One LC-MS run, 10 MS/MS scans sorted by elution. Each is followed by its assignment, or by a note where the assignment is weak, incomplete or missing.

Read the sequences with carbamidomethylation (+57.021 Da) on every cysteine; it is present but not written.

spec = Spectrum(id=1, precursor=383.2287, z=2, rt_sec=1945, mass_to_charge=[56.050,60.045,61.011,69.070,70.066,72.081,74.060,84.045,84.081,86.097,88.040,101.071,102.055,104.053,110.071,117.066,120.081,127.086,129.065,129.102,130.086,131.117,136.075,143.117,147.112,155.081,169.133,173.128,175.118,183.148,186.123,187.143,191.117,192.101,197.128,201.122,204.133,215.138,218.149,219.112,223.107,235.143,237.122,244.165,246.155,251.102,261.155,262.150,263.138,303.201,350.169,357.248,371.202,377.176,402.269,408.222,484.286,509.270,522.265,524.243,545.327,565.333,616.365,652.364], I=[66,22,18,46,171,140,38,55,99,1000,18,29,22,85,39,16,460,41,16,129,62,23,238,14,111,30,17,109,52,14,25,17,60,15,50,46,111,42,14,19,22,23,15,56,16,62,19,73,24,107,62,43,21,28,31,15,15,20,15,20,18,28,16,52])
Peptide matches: {"ISYVVGK": "95%"}
PTMs: none
Calculated mass: 764.4432 Da
Order not shown by the fragments: none
Annotated peaks:
60.045	S immonium
72.081	V immonium
84.081	K-NH3 immonium
86.097	L/I immonium
129.102	y1-H2O+
130.086	y1-NH3+
136.075	Y immonium
147.112	y1+
173.128	a2+
186.123	y2-H2O+
201.122	b2+
204.133	y2+
223.107	internal-SY-CO
235.143	internal-YV-CO
251.102	internal-SY
263.138	internal-YV
303.201	y3+
350.169	internal-SYV
402.269	y4+
565.333	y5+
652.364	y6+

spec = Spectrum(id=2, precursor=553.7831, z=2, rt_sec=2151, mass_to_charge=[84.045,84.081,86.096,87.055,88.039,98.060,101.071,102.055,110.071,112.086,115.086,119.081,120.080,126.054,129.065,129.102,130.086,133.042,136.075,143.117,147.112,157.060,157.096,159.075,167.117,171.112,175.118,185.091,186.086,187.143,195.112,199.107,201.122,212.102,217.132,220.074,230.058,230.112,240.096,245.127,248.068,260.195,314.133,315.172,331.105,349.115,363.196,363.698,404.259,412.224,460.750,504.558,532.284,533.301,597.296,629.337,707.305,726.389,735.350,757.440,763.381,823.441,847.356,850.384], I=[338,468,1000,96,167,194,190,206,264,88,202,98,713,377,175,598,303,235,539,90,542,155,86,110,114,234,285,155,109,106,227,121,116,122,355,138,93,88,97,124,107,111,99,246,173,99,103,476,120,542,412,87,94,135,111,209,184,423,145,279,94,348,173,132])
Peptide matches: {"DAPPPPPPYR": "90%"}
PTMs: none
Calculated mass: 1105.5556 Da
Organism: Sparus aurata
Order not shown by the fragments: D1-A2, P7-Y9
Annotated peaks:
88.039	a1+
112.086	R-NH3 immonium
136.075	Y immonium
159.075	a2+
175.118	y1+
315.172	y5++
363.698	y6++
412.224	y7++
460.750	y8++
532.284	y4+
629.337	y5+
726.389	y6+
823.441	y7+

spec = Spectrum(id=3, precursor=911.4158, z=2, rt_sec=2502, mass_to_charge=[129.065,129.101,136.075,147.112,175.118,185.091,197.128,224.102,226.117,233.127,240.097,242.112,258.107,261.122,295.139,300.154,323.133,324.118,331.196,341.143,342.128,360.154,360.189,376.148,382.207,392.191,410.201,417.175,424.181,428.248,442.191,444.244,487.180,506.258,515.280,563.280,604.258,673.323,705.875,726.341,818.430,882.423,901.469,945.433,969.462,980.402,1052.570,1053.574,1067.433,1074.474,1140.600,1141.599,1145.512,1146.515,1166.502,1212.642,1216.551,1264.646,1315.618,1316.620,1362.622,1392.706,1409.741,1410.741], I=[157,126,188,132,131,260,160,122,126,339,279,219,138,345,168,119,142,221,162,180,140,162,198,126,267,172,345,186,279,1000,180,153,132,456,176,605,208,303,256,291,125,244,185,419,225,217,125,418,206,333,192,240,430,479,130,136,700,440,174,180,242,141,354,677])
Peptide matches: unidentified

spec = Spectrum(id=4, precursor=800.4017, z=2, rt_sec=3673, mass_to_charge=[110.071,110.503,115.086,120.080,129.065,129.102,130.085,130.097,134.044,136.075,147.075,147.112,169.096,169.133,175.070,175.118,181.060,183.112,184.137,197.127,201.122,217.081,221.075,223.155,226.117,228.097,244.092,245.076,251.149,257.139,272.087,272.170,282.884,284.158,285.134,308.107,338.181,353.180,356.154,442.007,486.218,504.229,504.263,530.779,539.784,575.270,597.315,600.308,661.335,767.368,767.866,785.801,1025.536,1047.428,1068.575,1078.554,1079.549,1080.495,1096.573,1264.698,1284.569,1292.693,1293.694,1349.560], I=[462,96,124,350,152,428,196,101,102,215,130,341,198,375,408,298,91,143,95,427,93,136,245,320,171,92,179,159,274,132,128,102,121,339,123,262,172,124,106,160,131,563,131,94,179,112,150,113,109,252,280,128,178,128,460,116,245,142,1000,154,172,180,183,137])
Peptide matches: {"KSLPEQVGADLDGDR": "20%", "PAGAQPCGVTSATARR": "5%", "something else": "75%"}
Annotated peaks (best match):
175.118	y1+
504.263	b10-H2O++
575.270	y5+
1025.536	b10+

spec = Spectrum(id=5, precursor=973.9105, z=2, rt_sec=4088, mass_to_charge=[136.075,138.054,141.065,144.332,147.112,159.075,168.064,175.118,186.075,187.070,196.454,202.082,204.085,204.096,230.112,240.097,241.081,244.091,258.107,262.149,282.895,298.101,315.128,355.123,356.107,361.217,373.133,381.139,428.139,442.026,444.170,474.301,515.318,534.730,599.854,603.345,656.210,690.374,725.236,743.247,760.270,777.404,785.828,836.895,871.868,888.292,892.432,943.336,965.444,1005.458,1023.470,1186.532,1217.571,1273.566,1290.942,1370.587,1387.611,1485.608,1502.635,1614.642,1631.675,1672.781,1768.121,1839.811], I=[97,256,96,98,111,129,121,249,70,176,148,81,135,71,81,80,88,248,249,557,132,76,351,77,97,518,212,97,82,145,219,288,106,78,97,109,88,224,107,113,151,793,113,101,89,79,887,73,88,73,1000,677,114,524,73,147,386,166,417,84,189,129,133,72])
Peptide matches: {"ADQEDNSYMDSSEIVSR with an M+1 precursor": "90%"}
PTMs: none
Calculated mass: 1944.8007 Da
Order not shown by the fragments: A1-D2
Annotated peaks:
136.075	Y immonium
159.075	a2+
175.118	y1+
187.070	b2+
202.082	internal-NS
230.112	internal-QE-CO
240.097	internal-QE-H2O
244.091	internal-DQ
258.107	internal-QE
262.149	y2+
298.101	b3-NH3+
315.128	b3+
355.123	internal-DQE-H2O
361.217	y3+
373.133	internal-DQE
444.170	b4+
474.301	y4+
603.345	y5+
656.210	b6-NH3+
690.374	y6+
743.247	b7-NH3+
760.270	b7+
777.404	y7+
892.432	y8+
1005.458	y9-H2O+
1023.470	y9+
1186.532	y10+
1273.566	y11+
1370.587	y12-NH3+
1387.611	y12+
1485.608	y13-NH3+
1502.635	y13+
1614.642	y14-NH3+
1631.675	y14+

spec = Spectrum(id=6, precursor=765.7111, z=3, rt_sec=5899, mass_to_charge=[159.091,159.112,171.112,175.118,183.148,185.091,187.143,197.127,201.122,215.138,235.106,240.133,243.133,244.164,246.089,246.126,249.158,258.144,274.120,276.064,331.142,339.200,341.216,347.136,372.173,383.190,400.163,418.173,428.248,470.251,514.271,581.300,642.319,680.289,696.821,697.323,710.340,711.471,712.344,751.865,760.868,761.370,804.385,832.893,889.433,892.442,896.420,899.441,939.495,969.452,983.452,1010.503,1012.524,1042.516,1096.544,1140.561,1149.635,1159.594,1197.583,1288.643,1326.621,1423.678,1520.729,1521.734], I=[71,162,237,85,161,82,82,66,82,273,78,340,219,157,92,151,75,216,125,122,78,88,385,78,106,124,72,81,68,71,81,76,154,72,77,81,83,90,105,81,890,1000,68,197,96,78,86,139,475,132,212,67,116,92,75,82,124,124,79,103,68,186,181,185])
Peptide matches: unassigned

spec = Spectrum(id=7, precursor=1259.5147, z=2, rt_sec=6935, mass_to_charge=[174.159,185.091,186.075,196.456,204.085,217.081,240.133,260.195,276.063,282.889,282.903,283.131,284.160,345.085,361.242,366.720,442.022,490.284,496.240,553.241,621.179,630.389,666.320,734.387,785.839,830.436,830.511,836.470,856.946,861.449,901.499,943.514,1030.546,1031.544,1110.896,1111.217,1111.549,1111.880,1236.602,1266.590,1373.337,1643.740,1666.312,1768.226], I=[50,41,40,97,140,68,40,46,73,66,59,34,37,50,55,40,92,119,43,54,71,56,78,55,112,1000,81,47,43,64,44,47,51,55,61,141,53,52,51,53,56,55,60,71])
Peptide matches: no peptide assigned

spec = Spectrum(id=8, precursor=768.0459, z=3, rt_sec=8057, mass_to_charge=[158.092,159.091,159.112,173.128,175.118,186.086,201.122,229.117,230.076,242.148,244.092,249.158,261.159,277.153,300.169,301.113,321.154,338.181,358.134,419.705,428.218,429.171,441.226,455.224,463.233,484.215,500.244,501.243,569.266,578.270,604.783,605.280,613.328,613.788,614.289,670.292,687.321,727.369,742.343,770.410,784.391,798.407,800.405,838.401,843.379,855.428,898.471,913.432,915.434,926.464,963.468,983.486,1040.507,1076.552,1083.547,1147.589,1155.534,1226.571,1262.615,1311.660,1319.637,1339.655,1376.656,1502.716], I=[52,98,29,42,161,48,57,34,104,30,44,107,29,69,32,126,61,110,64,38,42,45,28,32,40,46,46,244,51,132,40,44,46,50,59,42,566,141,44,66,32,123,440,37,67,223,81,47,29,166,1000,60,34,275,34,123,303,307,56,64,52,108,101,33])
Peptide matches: no peptide assigned

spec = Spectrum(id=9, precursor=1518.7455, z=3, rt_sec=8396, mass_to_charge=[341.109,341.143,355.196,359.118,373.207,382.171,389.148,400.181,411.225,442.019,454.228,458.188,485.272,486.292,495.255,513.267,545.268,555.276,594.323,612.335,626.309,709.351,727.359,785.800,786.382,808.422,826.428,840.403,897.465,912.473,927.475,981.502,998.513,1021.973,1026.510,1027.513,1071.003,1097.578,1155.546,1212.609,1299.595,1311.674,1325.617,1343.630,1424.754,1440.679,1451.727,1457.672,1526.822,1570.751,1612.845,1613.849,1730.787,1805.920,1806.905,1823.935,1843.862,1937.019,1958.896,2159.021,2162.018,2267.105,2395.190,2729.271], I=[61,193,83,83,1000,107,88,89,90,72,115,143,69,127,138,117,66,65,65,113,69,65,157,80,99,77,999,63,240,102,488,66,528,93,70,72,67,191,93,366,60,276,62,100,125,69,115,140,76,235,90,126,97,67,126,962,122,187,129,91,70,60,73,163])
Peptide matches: no peptide assigned

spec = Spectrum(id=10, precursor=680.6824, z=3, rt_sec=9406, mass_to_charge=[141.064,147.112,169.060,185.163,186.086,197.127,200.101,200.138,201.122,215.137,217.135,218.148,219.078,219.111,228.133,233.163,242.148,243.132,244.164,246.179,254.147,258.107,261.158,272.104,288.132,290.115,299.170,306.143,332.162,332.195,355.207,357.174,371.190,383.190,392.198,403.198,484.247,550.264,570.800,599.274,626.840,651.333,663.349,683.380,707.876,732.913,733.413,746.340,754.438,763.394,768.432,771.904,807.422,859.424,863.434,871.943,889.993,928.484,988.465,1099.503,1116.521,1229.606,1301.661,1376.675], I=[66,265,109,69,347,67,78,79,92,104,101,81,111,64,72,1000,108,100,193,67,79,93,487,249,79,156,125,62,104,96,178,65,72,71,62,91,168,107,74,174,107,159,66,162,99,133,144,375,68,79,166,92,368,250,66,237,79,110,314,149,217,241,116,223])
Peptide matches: unidentified

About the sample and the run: The sample was taken from Sparus aurata. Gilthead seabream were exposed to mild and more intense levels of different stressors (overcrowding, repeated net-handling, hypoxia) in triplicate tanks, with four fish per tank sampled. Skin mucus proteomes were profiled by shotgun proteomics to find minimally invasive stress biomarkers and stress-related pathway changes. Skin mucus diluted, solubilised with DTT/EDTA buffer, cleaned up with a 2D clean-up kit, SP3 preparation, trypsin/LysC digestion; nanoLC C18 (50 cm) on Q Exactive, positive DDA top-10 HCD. Digestion protease: trypsin. These spectra were measured on Q Exactive.